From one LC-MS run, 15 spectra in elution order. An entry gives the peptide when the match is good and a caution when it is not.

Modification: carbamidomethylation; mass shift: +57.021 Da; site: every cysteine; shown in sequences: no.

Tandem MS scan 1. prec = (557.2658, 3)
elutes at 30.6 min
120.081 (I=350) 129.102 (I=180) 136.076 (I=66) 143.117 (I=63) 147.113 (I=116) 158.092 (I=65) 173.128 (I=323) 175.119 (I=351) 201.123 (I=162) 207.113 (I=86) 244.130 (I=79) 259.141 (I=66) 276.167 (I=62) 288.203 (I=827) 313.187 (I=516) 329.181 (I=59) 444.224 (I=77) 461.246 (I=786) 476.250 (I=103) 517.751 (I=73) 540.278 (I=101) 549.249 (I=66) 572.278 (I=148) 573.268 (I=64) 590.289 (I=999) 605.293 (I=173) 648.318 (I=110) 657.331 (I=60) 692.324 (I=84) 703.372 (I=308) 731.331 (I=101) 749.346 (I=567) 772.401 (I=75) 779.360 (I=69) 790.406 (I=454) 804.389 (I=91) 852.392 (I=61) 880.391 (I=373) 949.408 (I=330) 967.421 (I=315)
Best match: KGE(+14.02)FESGMSLEGQTR [0.50]; else K(+14.02)GEFESGMSLEGQTR [0.35]
Labelled peaks for the leading candidate: y5 at 590.29; y4 at 461.25; b7 at 749.35; y7 at 790.41; b8 at 880.39; y1 at 175.12; imm(F) at 120.08; b9-H2O at 949.41; SL-CO internal at 173.13; b9 at 967.42; y6 at 703.37; b5 at 605.29; SL internal at 201.12; y5-H2O at 572.28; b4 at 476.25; b7-H2O at 731.33; b6 at 692.32; y4-NH3 at 444.22; y7-H2O at 772.40; y2-NH3 at 259.14; y1-NH3 at 158.09; y5-NH3 at 573.27; y2 at 276.17; a8 at 852.39; b3 at 329.18

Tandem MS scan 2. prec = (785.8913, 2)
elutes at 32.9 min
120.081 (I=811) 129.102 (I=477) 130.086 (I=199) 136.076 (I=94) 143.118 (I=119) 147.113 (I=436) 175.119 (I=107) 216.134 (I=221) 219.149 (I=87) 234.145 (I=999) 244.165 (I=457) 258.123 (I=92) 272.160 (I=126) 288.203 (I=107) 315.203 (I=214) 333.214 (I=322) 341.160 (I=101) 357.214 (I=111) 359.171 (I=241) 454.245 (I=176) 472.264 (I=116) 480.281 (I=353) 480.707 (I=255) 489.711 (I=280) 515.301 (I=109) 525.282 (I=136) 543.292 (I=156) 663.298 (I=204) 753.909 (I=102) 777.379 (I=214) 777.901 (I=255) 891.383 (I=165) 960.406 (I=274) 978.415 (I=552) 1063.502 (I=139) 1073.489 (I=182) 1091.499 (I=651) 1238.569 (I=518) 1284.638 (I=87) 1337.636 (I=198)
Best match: K(+14.02)EFEDNNSIFVSK [0.55]; else KE(+14.02)FEDNNSIFVSK [0.30]
Labelled peaks for the leading candidate: y2 at 234.15; imm(F) at 120.08; b9 at 1091.50; b8 at 978.42; b10 at 1238.57; y1-H2O at 129.10; a2 at 244.17; y1 at 147.11; y4 at 480.28; y3 at 333.21; b8²⁺ at 489.71; b8-H2O at 960.41; b8-H2O²⁺ at 480.71; y2-H2O at 216.13; precursor-NH3²⁺ at 777.38; y3-H2O at 315.20; b5 at 663.30; y1-NH3 at 130.09; b11 at 1337.64; b9-H2O at 1073.49; b7 at 891.38; a9 at 1063.50; b2 at 272.16

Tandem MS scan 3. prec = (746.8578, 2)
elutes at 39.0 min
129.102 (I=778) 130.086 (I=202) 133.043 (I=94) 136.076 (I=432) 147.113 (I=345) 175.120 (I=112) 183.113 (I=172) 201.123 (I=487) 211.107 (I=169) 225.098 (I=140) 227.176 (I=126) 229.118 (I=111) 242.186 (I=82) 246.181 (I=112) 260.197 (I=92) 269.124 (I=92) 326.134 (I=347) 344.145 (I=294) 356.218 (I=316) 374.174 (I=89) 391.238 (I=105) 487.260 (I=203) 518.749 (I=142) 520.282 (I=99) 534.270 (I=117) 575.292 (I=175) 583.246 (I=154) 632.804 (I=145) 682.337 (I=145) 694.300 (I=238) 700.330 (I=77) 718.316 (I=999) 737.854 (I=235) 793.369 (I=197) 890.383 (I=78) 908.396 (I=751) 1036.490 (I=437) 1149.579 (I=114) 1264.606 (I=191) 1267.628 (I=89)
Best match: no reliable match

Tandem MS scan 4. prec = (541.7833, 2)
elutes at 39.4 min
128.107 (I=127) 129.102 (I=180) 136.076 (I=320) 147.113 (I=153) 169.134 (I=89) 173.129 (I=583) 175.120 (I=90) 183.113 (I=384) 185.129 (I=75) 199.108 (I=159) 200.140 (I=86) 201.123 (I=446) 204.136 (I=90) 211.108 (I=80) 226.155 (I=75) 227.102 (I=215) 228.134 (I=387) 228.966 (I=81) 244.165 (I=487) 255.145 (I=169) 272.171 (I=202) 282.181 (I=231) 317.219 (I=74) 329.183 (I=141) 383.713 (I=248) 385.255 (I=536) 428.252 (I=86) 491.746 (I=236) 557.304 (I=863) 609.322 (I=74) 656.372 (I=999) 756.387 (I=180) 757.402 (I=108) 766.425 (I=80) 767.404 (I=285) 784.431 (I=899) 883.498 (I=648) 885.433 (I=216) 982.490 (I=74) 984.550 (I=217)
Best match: VPEFAYVEK selected as M+1 [0.90]
Backbone bonds with an ion: 5 of 8 | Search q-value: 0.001 | Stretches of unproven order: A5-E8
Labelled peaks: imm(Y) at 136.08; y8²⁺ at 491.75; y7 at 885.43; y6 at 756.39; y1-H2O at 129.10; y1 at 147.11; a2 at 169.13; y8 at 982.49; y5 at 609.32

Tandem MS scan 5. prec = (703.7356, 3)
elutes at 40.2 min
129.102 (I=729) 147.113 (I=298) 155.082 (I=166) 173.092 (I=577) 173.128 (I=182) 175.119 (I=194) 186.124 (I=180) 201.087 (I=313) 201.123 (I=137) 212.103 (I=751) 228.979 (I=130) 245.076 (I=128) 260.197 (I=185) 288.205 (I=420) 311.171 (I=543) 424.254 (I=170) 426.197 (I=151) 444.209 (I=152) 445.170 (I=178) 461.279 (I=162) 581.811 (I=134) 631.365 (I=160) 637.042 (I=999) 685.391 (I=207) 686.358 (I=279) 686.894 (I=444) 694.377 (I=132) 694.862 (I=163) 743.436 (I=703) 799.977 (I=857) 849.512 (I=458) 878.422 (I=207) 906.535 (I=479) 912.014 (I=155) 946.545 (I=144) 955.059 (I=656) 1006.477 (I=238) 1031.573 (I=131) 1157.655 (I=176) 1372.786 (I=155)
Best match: AEPNVILSKEELQK(+14.02)LQGAK [0.50]; else AEPNVILSKE(+14.02)ELQKLQGAK [0.15]; else AEPNVILSKEE(+14.02)LQKLQGAK [0.15]
Labelled peaks for the leading candidate: y17³⁺ at 637.04; y14²⁺ at 799.98; PN internal at 212.10; y1-H2O at 129.10; y13²⁺ at 743.44; y17²⁺ at 955.06; a2 at 173.09; PNV internal at 311.17; y16²⁺ at 906.54; y15²⁺ at 849.51; y12²⁺ at 686.89; b2 at 201.09; y1 at 147.11; y10 at 1157.66; PNVI internal at 424.25; y12 at 1372.79; y2-NH3 at 201.12

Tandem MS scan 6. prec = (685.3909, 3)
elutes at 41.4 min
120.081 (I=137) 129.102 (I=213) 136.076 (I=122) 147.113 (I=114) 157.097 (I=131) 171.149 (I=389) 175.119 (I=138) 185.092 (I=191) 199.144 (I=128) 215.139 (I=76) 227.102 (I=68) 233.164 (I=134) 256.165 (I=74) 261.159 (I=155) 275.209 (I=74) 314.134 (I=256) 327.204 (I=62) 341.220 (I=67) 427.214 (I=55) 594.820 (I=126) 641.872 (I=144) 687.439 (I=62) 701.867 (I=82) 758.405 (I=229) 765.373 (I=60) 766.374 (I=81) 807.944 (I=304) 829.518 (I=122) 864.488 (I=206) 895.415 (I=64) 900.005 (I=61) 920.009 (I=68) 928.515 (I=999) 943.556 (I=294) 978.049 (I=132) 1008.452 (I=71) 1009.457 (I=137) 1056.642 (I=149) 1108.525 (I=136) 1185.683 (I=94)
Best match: VVGALVIVDREEGASEK(+14.02)LR [0.35]; else VVGALVIVDRE(+14.02)EGASEKLR [0.15]; else VVGALVIVDREE(+14.02)GASEKLR [0.15]; else VVGALVIVDREEGASE(+14.02)KLR [0.10]
Labelled peaks for the leading candidate: y17²⁺ at 928.52; a2 at 171.15; y14²⁺ at 807.94; y13²⁺ at 758.41; VG-CO internal at 129.10; y15²⁺ at 864.49; y1 at 175.12; y18²⁺ at 978.05; VG internal at 157.10; b2 at 199.14; y10²⁺ at 594.82; y12²⁺ at 701.87; b3 at 256.17; y17-NH3²⁺ at 920.01; VGAL internal at 341.22; b4 at 327.20; y16²⁺ at 900.01

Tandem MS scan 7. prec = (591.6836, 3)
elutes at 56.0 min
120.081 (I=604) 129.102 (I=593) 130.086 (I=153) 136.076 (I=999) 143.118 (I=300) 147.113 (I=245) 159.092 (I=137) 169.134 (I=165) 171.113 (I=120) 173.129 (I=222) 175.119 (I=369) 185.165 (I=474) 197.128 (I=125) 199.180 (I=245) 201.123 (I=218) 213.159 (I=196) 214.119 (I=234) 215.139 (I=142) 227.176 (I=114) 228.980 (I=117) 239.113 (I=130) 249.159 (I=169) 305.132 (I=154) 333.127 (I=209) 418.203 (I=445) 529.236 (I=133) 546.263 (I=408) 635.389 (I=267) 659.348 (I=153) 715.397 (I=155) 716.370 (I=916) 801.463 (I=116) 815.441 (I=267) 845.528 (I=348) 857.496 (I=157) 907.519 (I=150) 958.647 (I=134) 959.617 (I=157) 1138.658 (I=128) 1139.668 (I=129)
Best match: VIAIHTPLLVGLQGGQ(+0.98)R [0.95]
Backbone bonds with an ion: 9 of 16 | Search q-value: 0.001 | Stretches of unproven order: V1-I2, A3-T6, P7-L8, G14-Q16
Labelled peaks: y7 at 716.37; a2 at 185.17; y4 at 418.20; y5 at 546.26; y1 at 175.12; b8 at 845.53; y8 at 815.44; b6 at 635.39; b2 at 213.16; y6 at 659.35; y5-NH3 at 529.24; y11+i at 1139.67; y11 at 1138.66

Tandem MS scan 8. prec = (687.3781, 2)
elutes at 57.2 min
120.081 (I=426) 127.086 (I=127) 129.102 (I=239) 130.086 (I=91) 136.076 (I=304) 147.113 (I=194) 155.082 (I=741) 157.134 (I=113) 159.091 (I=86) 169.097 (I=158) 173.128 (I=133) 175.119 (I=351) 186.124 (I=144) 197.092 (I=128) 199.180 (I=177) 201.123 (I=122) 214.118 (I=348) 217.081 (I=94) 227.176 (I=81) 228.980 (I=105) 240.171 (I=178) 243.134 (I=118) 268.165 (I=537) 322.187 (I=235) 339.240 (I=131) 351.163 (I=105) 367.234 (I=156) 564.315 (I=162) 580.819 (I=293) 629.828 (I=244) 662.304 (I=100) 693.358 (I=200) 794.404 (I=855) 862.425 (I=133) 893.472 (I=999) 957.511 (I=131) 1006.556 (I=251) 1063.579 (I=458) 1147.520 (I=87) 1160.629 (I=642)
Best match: unknown

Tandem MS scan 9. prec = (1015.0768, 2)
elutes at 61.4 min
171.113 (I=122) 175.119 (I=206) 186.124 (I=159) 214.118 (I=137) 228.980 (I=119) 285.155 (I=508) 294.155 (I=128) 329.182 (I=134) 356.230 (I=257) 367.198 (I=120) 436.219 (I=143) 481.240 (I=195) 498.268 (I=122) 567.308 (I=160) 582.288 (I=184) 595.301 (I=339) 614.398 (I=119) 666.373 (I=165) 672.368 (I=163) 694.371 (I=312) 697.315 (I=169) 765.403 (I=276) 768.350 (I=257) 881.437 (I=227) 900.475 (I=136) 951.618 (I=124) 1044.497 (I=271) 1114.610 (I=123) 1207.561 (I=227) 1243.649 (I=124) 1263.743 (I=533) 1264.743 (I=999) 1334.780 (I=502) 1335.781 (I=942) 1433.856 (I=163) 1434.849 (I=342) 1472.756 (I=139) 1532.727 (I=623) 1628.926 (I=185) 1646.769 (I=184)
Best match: GLMVGHVAPEAAVGGPIALIR selected as M+1 [0.90]
Backbone bonds with an ion: 5 of 20 | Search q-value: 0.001 | Stretches of unproven order: G1-L2, M3-H6, P9-I20
Labelled peaks: y13+i at 1264.74; y14+i at 1335.78; y13 at 1263.74; AVGG internal at 285.16; y14 at 1334.78; y15+i at 1434.85; b6 at 595.30; b7 at 694.37; b8 at 765.40; y1 at 175.12; a7 at 666.37; y15 at 1433.86; a6 at 567.31; VGG internal at 214.12; VGH internal at 294.16; b2 at 171.11

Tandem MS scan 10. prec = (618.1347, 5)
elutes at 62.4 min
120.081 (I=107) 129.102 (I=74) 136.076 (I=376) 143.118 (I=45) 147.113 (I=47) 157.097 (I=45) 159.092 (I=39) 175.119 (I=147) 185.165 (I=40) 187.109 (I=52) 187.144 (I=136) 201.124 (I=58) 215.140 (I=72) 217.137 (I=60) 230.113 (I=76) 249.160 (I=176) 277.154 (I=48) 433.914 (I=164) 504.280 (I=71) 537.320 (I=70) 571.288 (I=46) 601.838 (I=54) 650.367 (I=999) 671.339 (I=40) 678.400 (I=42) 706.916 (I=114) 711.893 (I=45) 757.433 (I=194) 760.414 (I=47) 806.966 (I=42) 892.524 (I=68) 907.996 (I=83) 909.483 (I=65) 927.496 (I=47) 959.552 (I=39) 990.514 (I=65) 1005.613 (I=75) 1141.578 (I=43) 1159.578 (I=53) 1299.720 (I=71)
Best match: YIELHGLTMTLSDVTIPEEATK(+14.02)K(+14.02)IAER [0.15]; else YIELHGLTMTLSDVTIPEEATK(+14.02)KIAE(+14.02)R [0.05]; else YIELHGLTMTLSDVTIPEEATKK(+14.02)IAE(+14.02)R [0.05]
Labelled peaks for the leading candidate: y11²⁺ at 650.37; imm(Y) at 136.08; y13²⁺ at 757.43; a2 at 249.16; y11³⁺ at 433.91; y1 at 175.12; LT-CO internal at 187.14; y12²⁺ at 706.92; y16²⁺ at 908.00; LT internal at 215.14; y11 at 1299.72; y9²⁺ at 537.32; b8-H2O at 909.48; LS internal at 201.12; y10²⁺ at 601.84; b10 at 1159.58; b2 at 277.15; b8 at 927.50; b10-H2O²⁺ at 571.29; b10-H2O at 1141.58; y14²⁺ at 806.97; b12-H2O²⁺ at 671.34

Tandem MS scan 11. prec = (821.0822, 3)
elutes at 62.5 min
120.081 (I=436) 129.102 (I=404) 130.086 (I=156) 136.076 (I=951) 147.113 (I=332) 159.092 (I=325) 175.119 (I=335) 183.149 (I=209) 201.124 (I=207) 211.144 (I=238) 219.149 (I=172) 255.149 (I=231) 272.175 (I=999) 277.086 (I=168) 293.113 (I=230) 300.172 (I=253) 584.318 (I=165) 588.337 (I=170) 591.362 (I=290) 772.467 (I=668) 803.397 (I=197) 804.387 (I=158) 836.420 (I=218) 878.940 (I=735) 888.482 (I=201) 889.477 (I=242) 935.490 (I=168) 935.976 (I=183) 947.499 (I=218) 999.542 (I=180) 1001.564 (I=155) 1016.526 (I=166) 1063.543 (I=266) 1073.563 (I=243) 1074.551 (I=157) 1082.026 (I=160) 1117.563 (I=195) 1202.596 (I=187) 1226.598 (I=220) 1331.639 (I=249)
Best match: no peptide assigned

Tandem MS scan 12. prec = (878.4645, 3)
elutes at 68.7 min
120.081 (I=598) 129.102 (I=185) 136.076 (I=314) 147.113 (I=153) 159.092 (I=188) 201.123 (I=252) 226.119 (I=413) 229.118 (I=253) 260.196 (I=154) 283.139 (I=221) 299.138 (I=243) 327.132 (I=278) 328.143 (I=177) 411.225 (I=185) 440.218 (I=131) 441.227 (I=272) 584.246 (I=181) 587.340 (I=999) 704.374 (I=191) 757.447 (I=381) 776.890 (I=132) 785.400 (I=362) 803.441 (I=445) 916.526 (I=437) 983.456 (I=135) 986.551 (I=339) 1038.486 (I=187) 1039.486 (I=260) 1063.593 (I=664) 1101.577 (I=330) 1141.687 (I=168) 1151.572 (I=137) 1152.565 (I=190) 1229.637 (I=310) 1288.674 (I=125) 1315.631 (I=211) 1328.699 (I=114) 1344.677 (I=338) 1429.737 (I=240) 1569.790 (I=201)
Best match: KLQGYNVLFPQGWDTQGLPTELK selected as M+1 [0.99]
Backbone bonds with an ion: 11 of 22 | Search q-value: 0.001 | Stretches of unproven order: K1-N6, P10-Q11, G12-W13, T15-Q16, G17-L18, P19-E21
Labelled peaks: y5 at 587.34; b9 at 1063.59; imm(F) at 120.08; b7 at 803.44; b8 at 916.53; PQ internal at 226.12; y7 at 757.45; y14²⁺ at 785.40; y9 at 986.55; y12 at 1344.68; y10 at 1101.58; imm(Y) at 136.08; PQG internal at 283.14; y14 at 1569.79; b6 at 704.37; imm(W) at 159.09; y1-H2O at 129.10; PQGWD internal at 584.25; y2 at 260.20; y1 at 147.11; y14-NH3²⁺ at 776.89; b12-NH3 at 1328.70

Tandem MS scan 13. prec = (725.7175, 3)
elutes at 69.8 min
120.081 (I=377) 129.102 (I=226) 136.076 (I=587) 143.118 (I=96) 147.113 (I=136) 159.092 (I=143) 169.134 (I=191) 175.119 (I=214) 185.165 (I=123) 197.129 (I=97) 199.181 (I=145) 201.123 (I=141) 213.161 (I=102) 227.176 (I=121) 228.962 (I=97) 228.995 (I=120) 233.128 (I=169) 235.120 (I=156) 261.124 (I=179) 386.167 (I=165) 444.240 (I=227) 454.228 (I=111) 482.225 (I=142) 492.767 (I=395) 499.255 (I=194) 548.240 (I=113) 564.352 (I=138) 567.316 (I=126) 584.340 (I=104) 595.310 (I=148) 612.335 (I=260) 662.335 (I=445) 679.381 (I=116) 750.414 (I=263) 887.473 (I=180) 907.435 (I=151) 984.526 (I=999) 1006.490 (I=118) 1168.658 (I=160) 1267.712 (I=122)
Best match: YPVGLM(+15.99)DVIAIPHADLYLR selected as M+3 [0.90]
Backbone bonds with an ion: 8 of 18 | Stretches of unproven order: Y1-P2, V3-I9, A10-I11, L16-L18
Labelled peaks: y8 at 984.53; imm(Y) at 136.08; y8²⁺ at 492.77; y6 at 750.41; y7²⁺ at 444.24; y1 at 175.12; PV-CO internal at 169.13; y7 at 887.47; b2 at 261.12; a2 at 233.13; y10 at 1168.66; PH internal at 235.12; y4 at 564.35; VI-CO internal at 185.17; y5 at 679.38; VI internal at 213.16; PV internal at 197.13

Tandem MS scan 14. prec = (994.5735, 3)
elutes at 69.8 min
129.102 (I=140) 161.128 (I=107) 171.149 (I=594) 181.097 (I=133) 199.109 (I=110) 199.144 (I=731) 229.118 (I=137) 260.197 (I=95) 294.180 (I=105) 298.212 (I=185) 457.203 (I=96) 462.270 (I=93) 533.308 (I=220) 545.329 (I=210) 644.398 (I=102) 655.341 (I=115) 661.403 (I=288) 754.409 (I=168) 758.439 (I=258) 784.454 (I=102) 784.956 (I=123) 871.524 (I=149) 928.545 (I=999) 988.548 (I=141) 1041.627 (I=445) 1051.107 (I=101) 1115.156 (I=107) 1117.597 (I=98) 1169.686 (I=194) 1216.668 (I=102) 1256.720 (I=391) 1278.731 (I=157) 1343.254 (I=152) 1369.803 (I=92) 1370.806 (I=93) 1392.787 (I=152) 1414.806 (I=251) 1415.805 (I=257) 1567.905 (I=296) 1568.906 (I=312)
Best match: unidentified

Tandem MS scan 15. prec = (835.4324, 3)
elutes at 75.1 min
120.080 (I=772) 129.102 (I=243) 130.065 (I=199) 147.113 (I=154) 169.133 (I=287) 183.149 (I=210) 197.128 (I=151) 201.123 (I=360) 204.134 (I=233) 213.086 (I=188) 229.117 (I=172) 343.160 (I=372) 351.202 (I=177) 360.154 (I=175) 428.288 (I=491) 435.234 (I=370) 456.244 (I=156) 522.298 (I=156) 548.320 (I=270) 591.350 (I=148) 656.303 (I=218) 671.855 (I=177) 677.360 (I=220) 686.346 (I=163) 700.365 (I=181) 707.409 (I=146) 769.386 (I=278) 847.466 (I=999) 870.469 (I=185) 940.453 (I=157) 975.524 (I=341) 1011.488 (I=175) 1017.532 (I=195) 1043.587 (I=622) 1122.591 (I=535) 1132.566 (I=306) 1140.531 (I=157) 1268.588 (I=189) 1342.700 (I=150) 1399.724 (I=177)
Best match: FHEELLGNAEQIFQGLELPYR selected as M+1 [0.90]
Backbone bonds with an ion: 12 of 20 | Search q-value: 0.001 | Stretches of unproven order: F1-L5, G7-N8, G15-L16, P19-R21
Labelled peaks: y7 at 847.47; imm(F) at 120.08; y9 at 1122.59; y3 at 435.23; y8 at 975.52; b6 at 769.39; y4 at 548.32; y5 at 677.36; b5 at 656.30; b11 at 1268.59; b9 at 1011.49; b8 at 940.45; b10 at 1140.53

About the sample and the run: Recorded for this sample: organism: Metallosphaera javensis and Candidatus Micrarchaeota ARM-1; material: whole cells; treatment: co-culture with symbiont ARM-1. Proteins were digested with trypsin. MS/MS on Orbitrap Exploris 480, fragmentation by HCD.